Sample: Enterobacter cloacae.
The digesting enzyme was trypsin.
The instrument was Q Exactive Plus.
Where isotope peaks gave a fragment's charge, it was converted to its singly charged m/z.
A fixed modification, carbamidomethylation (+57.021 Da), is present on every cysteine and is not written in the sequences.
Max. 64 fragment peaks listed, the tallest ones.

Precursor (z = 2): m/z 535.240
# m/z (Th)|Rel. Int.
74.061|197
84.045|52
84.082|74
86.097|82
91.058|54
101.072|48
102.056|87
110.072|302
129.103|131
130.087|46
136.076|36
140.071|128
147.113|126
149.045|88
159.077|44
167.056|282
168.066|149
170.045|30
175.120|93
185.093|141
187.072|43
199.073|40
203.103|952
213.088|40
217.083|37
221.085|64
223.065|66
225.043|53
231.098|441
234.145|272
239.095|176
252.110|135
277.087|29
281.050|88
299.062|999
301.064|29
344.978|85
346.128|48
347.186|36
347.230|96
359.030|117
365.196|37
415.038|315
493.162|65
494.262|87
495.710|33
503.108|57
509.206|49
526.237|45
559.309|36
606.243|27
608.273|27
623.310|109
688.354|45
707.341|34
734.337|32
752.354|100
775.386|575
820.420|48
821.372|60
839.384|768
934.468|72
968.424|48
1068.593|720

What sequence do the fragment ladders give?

Precursor m/z 535.240, charge 2+, neutral mass 1068.465 Da.

y ions, from the C-terminus, starting at water plus a proton (19.018):
y1 147.113: +128.095 = K
y2 234.145: +87.032 = S
y3 347.230: +113.085 = L/I
y4 494.262: +147.032 = M(+15.99)
y5 623.310: +129.048 = E
y6 752.354: +129.044 = E
y7 839.384: +87.030 = S
y8 968.424: +129.040 = E
Last y ion to MH+: 101.05 = T

Record: peptide TESEEM(ox)LSK, matched; mass 1068.465 Da, calculated. Note that the steps do not separate L from I.

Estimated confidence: firm
Peak assignments: 74.06 is a1; 84.05 is immonium E-H2O; 84.08 is immonium K-NH3; 86.10 is immonium L/I; 102.06 is immonium E; 129.10 is y1-H2O; 130.09 is y1-NH3; 147.11 is y1; 203.10 is a2; 213.09 is b2-H2O; 231.10 is b2; 234.15 is y2; 346.13 is int ESE; 347.23 is y3; 493.16 is int SEEM(ox); 494.26 is y4; 526.24 is precursor-H2O++; 559.31 is y5-CH4SO; 623.31 is y5; 688.35 is y6-CH4SO; 734.34 is y6-H2O; 752.35 is y6; 775.39 is y7-CH4SO; 821.37 is y7-H2O; 839.38 is y7; 968.42 is y8